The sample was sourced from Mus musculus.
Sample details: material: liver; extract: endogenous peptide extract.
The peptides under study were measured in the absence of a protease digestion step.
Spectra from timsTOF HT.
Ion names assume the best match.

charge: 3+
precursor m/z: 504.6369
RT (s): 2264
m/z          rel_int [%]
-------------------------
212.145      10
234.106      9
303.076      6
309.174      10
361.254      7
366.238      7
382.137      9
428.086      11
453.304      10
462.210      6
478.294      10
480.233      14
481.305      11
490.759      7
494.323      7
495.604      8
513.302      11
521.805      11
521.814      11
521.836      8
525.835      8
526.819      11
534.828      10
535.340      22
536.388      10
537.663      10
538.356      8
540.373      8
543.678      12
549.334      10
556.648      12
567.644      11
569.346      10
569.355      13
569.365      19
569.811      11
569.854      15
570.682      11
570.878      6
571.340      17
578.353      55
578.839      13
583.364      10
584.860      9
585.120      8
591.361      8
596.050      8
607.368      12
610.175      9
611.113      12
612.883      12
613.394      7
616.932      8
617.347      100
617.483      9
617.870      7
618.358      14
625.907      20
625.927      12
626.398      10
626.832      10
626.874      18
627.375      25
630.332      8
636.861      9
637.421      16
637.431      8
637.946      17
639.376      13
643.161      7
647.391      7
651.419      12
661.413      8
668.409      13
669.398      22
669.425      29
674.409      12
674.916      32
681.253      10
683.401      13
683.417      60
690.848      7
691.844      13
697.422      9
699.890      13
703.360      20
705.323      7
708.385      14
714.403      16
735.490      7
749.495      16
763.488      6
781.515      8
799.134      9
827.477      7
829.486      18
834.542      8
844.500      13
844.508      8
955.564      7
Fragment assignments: {"b5": 617.347, "b5^2": 309.174, "b6 +P": 714.403, "b7 +L": 827.477, "b8 +K": 955.564, "b8^2": 478.294, "b9^2 +I": 534.828, "b10^2 +S": 578.353, "b11^2 +P": 626.874, "b12^2 +L": 683.417, "y6-NH3": 668.409, "b9-H2O^2": 525.835, "b10-H2O^2": 569.346, "b11-H2O^2": 617.870, "b11-NH3^2": 618.358, "b12-H2O^2": 674.409, "b12-NH3^2": 674.916, "b11^2 13C": 627.375}
Sequences that fit:
1. SRIM(ox)IPLKISPLQ - 99%
Modifications: oxidation on M4
Chemical formula: C68H122N18O18S
Precursor mass error: -1.1 ppm
Explained intensity: 31%
Bond coverage: 8 of 12
Protein's organism: Mus musculus
Observed mass: 1510.889 Da